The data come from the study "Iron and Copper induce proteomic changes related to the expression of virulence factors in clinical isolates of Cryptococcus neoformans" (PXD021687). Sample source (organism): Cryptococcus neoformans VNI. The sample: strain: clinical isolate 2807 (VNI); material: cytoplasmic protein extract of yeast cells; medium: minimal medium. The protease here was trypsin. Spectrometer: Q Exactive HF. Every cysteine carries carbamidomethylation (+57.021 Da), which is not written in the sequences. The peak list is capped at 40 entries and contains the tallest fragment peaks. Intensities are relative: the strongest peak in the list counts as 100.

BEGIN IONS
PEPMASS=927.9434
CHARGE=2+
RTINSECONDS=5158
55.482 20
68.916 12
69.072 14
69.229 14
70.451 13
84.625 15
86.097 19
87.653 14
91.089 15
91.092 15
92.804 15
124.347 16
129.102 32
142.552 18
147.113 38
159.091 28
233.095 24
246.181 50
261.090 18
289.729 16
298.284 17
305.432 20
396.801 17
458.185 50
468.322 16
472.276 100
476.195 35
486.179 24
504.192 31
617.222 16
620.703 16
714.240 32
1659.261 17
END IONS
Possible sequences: {"EMGWMETYLNKPEVK": 0.90}
PTMs: none
Formula: C83H127N19O25S2
Error: +1.6 ppm
Backbone bonds with an ion: 5 of 14
Protein: Carboxypeptidase (CNAG_06640, J9VW70)
Residues: 377-391
Organism: Cryptococcus neoformans
Precursor neutral mass: 1853.872 Da
Fragment assignments: 147.113 is y1, 246.181 is y2, 472.276 is y4, 261.090 is b2, 504.192 is b4, 129.102 is y1-H2O, 486.179 is b4-H2O, 617.222 is b5-H2O, 233.095 is a2, 476.195 is a4, 86.097 is imm(L/I), 159.091 is imm(W)